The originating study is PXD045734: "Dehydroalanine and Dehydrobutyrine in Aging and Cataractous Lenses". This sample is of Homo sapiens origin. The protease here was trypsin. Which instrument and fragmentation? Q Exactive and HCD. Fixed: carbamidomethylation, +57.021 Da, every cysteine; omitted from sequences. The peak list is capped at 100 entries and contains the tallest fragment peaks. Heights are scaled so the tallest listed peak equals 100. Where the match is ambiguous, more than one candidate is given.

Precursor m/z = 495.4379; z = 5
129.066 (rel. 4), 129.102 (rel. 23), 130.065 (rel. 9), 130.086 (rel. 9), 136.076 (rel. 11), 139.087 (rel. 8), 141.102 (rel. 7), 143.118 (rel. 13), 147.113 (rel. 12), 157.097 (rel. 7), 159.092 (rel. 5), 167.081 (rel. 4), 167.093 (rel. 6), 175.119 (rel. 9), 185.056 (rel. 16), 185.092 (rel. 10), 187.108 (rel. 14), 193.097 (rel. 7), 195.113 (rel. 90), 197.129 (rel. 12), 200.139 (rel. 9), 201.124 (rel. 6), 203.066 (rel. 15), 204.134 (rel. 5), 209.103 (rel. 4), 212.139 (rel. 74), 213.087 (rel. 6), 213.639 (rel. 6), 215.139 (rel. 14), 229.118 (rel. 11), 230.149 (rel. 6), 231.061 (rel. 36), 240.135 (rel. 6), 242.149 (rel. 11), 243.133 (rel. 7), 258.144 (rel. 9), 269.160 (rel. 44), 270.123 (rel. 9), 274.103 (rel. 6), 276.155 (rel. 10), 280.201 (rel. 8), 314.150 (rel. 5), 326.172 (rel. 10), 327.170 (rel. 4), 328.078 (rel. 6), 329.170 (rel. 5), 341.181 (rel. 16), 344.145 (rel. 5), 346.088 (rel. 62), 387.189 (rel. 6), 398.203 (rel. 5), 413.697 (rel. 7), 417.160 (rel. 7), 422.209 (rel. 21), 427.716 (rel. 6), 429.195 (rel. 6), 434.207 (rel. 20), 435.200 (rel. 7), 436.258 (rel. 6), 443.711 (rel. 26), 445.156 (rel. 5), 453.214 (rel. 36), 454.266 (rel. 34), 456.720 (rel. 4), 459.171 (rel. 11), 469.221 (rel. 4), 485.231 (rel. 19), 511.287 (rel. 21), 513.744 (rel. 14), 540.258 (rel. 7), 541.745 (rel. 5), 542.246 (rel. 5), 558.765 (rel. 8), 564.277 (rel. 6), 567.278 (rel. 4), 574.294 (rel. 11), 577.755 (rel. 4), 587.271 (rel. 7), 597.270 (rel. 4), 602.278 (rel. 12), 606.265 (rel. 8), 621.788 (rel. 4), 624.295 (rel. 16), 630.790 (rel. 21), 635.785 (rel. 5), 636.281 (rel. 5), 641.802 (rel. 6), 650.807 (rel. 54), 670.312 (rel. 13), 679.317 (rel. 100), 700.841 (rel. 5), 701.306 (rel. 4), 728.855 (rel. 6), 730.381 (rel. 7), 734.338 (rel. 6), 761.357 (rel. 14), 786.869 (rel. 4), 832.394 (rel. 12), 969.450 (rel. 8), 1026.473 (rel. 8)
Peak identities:
- y1 +K, 147.113
- y2 +E, 276.155
- y4 +YQ, 567.278
- y5 +G, 624.295
- y6 +H, 761.357
- y7 +A, 832.394
- y8 +H, 969.450
- y8(2+), 485.231
- y9(2+) +F, 558.765
- y10(2+) +S, 602.278
- y11(2+) +P, 650.807
- y11(3+), 434.207
- b9(2+), 587.271
- b11(2+) +PS, 679.317
- y1-H2O, 129.102
- y1-NH3, 130.086
- y2-H2O, 258.144
- y3-NH3, 387.189
- y11-H2O(2+), 641.802
- b11-H2O(2+), 670.312
- a1, 215.139
- int IDD, 344.145
- int DDD, 346.088
- int DDDV, 445.156
- int IDDD, 459.171
- int PSFH, 469.221
- int PSFHA, 540.258
- imm. Y, 136.076
Suggested sequence: K(glut)MEIIDDDVPSFHAHGYQEK [85%]
Theoretical neutral mass: 2472.1267 Da
Backbone bonds with an ion: 10 of 19
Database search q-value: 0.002
Protein match: Beta-crystallin B2 (CRYBB2, P43320)
Protein positions: 121-140
Precursor neutral mass: 2472.153 Da
Residues whose order the peaks leave open: K1-V9, Y17-Q18